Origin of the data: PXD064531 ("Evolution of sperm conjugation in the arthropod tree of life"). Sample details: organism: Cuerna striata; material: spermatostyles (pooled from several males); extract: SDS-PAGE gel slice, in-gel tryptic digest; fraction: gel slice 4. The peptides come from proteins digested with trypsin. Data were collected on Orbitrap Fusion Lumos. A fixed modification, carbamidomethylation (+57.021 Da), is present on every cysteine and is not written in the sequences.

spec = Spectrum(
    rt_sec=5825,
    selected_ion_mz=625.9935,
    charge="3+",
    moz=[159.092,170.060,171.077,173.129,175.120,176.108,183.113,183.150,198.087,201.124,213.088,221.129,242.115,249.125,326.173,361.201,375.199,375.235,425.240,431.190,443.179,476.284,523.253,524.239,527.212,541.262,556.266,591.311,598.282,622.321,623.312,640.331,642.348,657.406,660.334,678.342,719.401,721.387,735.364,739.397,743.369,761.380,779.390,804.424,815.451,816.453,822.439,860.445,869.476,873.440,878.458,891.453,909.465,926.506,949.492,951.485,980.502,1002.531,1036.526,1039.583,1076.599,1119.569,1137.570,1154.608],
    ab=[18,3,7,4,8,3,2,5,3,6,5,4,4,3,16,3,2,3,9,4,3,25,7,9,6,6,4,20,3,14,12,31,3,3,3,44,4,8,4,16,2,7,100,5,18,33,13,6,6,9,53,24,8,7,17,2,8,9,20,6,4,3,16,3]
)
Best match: QSPIDVVTSAVTSDTSLR - 0.99
Error: +0.1 ppm
Backbone bonds with an ion: 12 of 17
Order not fixed by the main ion series: Q1-D5, S16-L17
Annotated peaks: 779.390 (y7) | 878.458 (y8) | 678.342 (y6) | 640.331 (b6) | 476.284 (y4) | 1036.526 (y10) | 591.311 (y5) | 949.492 (y9) | 1137.570 (y11) | 326.173 (PID internal) | 739.397 (b7) | 622.321 (b6-H2O) | 822.439 (b8-H2O) | 425.240 (PIDV internal) | 524.239 (b5-NH3) | 980.502 (b10-H2O) | 909.465 (b9-H2O) | 175.120 (y1) | 721.387 (b7-H2O) | 523.253 (b5-H2O) | 761.380 (y7-H2O) | 541.262 (b5) | 860.445 (y8-H2O) | 201.124 (VT internal) | 173.129 (VT-CO internal) | 375.235 (y3) | 1119.569 (y11-H2O) | 660.334 (y6-H2O) | 198.087 (b2-H2O) | 183.113 (VT-H2O internal)